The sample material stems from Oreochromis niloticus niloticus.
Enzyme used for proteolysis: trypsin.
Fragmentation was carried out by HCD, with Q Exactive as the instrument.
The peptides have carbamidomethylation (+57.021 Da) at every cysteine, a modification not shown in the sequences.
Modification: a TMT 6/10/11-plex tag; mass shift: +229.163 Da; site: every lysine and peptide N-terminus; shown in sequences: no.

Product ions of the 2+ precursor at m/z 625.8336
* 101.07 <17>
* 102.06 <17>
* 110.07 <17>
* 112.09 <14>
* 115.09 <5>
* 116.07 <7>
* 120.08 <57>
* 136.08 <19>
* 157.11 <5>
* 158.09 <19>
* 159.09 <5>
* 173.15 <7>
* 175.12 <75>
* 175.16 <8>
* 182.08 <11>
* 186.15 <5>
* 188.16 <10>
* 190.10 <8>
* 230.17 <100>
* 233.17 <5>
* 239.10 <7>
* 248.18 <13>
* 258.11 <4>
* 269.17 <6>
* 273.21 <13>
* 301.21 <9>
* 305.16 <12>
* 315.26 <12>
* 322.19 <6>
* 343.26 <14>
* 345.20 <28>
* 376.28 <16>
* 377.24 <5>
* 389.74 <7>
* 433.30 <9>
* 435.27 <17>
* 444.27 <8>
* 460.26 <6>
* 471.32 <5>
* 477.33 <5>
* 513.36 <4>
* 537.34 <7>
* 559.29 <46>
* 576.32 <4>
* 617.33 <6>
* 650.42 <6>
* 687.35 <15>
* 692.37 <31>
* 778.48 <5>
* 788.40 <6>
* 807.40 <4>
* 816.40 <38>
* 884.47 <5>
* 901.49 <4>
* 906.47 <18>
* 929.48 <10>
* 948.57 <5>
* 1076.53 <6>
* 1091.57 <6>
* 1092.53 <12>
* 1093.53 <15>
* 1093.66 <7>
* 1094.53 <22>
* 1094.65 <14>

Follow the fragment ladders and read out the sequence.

The uncharged mass of the precursor at m/z 625.8336 (2+) is 1249.653 Da.

The y ladder begins at 19.018 (water plus a proton) and is read from the C-terminus:
y1 175.12: +156.10 = R
y2 322.19: +147.07 = F
y3 435.27: +113.08 = L/I
y5 692.37: +257.10 = a mass that would fit A + W, or C(+57.02) + P, or E + Q
y6 807.40: +115.03 = D
y7 906.47: +99.07 = V
Going from the last y ion to the whole peptide (MH+): 344.19 = D with the terminal +229.16

The b series goes from the N-terminus, and its starting value is a proton (1.007):
b1 345.20: +344.19 = D with the terminal +229.16
b2 444.27: +99.07 = V
b3 559.29: +115.02 = D
b4 687.35: +128.06 = Q
b5 816.40: +129.05 = E
b6 929.48: +113.08 = L/I
Spacing between the final b ion and MH+ minus water: 303.17 = a mass that would fit F + R

For the matched peptide, DVDQELFR, the calculated mass is 1249.651 Da. The mass differences alone cannot distinguish L from I.

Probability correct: 0.99
Annotated peaks: imm Q at 101.07, imm E at 102.06, imm R-NH3 at 112.09, imm F at 120.08, y1-H2O at 157.11, y1-NH3 at 158.09, y1 at 175.12, intact tag at 230.17, QE internal at 258.11, y2-NH3 at 305.16, y2 at 322.19, b1 at 345.20, y3 at 435.27, b2 at 444.27, b3 at 559.29, b4 at 687.35, y5 at 692.37, a5 at 788.40, y6 at 807.40, b5 at 816.40, a6 at 901.49, y7 at 906.47, b6 at 929.48